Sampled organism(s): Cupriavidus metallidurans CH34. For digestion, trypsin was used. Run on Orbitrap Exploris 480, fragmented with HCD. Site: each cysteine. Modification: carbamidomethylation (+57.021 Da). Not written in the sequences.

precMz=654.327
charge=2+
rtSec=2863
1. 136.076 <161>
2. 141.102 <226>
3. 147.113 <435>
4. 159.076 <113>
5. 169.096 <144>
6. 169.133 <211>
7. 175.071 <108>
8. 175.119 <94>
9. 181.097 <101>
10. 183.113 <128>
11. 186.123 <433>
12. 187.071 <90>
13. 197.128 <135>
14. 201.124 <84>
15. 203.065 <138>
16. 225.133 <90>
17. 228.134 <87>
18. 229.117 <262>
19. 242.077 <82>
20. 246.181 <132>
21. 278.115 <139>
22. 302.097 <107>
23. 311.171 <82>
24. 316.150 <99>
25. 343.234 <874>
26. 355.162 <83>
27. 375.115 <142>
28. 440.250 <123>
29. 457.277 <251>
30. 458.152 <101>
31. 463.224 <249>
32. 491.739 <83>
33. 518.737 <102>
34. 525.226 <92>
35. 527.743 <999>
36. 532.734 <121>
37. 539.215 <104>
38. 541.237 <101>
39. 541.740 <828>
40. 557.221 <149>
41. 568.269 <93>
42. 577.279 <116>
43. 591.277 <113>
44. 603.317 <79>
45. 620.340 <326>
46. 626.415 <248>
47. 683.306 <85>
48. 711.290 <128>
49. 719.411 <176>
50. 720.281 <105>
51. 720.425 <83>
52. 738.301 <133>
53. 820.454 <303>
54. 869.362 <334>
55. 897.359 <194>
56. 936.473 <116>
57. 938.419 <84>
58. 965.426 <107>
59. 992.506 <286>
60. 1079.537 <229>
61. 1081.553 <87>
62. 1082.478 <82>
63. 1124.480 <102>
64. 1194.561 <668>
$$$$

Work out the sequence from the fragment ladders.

Since the precursor at m/z 654.327 has charge 2+, its neutral mass is 1306.639 Da.

y series read C-terminus first; origin at water plus a proton (19.018):
y1 147.113: +128.095 = K
y2 246.181: +99.068 = V
y3 343.234: +97.053 = P
y4 457.277: +114.043 = N
y5 620.340: +163.063 = Y
y6 719.411: +99.071 = V
y7 820.454: +101.043 = T
y9 992.506: +172.052 = possibly D + G
y10 1079.537: +87.031 = S
y11 1194.561: +115.024 = a gap consistent with D
Interval from the last y ion to the full peptide (MH+): 113.09 = L/I

For the b series, read from the N-terminus and start from a proton (1.007):
b2 229.117: +228.110 = possibly D + L/I, or E + V, or M + P
b3 316.150: +87.033 = S
b ion 965.426: +649.276 = residues not identified by this step
Last b -> MH+ - H2O (whole peptide): 324.21 = residues not identified by this step

Reading, N- to C-terminus: L[gap 115.024]S[gap 172.052]TVYNPVK (unresolved stretches are given as masses). L is written for L/I.

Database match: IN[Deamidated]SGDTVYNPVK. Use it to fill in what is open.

Gap 115.024 -> N[Deamidated] (115.027)
Gap 172.052 -> GD (172.048)
Peptide mass: 1306.640 Da (calculated).

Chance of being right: 99%
Ions assigned:
ion	m/z
y_1	147.11
y_2	246.18
y_3	343.23
y_4	457.28
y_5	620.34
y_6	719.41
y_7	820.45
y_9	992.51
y_10	1079.54
y_11	1194.56
b_2	229.12
b_3	316.15
b_9	965.43
y_4-NH3	440.25
y_5-NH3	603.32
b_4-H2O	355.16
a_2	201.12
int. NPV	311.17
int. N[Deamidated]SGD	375.12
Imm-Y	136.08